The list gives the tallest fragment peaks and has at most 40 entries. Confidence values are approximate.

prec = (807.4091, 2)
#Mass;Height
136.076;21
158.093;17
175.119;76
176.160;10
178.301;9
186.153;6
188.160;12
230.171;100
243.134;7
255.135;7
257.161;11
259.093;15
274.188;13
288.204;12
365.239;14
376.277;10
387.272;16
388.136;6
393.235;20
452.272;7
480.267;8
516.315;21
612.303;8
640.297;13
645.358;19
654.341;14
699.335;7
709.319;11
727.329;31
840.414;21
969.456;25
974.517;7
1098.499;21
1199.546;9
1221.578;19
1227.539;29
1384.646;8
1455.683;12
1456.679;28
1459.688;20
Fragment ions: 175.12: y1+, 274.19: y2+, 387.27: y3+, 516.32: y4+, 645.36: y5+, 974.52: y8+, 1221.58: y10+, 393.24: b1+, 480.27: b2+, 640.30: b3+, 727.33: b4+, 840.41: b5+, 969.46: b6+, 1098.50: b7+, 1227.54: b8+, 158.09: y1-NH3+, 257.16: y2-NH3+, 709.32: b4-H2O+, 365.24: a1+, 452.27: a2+, 612.30: a3+, 699.34: a4+, 1199.55: a8+, 243.13: int LE, 259.09: int EE, 388.14: int EEE, 136.08: immonium Y, 230.17: whole tag
Suggested sequence: [+229.1629]-YSC[+57.0215]SLEEEIVR (prob. 0.99)
Precursor mass error: +4.1 ppm
Matched intensity: 80%
Observed mass: 1612.804 Da
Residues the ladder does not order: none

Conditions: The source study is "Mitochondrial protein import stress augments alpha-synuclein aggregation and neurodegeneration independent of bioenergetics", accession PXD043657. This sample is of Mus musculus origin. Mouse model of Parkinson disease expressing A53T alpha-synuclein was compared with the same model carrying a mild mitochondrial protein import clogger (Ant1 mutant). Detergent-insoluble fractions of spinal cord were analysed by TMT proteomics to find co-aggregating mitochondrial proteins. Protein cleavage by trypsin. Spectra from Orbitrap Fusion Lumos.